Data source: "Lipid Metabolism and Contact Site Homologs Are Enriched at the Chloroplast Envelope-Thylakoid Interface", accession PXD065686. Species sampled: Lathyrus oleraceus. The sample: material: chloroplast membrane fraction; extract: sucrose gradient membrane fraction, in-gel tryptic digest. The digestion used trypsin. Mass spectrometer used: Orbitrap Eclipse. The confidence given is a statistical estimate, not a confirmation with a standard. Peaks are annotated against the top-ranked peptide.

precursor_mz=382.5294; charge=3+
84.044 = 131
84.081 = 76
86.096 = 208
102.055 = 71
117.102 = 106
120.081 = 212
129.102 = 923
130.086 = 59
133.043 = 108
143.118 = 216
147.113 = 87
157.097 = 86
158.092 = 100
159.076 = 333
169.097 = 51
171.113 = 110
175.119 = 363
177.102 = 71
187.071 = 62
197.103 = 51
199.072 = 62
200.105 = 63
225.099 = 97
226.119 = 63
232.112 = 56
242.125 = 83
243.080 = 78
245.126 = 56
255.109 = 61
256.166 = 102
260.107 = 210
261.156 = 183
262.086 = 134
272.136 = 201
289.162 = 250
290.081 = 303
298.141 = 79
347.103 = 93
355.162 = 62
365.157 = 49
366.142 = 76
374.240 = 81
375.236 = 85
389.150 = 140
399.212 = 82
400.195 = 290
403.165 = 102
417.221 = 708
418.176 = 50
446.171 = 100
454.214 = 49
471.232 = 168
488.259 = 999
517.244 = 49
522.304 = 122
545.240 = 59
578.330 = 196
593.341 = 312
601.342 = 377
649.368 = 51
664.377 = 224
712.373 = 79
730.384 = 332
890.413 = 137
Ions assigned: {"175.119": "y1", "289.162": "y2", "417.221": "y3", "488.259": "y4", "601.342": "y5", "730.384": "y6", "890.413": "y7", "157.097": "b2", "256.166": "b3", "545.240": "b5", "158.092": "y1-NH3", "272.136": "y2-NH3", "399.212": "y3-H2O", "400.195": "y3-NH3", "471.232": "y4-NH3", "712.373": "y6-H2O", "129.102": "a2", "517.244": "a5", "200.105": "AQ internal", "232.112": "VC(cam)-CO internal", "260.107": "VC(cam) internal", "262.086": "C(cam)E-CO internal", "290.081": "C(cam)E internal", "389.150": "VC(cam)E internal", "403.165": "C(cam)EL internal", "84.044": "immonium E-H2O", "86.096": "immonium L/I", "102.055": "immonium E", "133.043": "immonium C(cam)"}
Ranked matches:
1. GVVC(cam)ELAQNR - 99%
PTMs: carbamidomethylation on C4
Elemental formula: C46H80N16O16S
Monoisotopic mass: 1144.5659 Da
Share of listed intensity explained: 65%
Bond coverage: 8 of 9
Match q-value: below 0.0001
Measured neutral mass: 1144.566 Da
Order taken from the database: G1-V2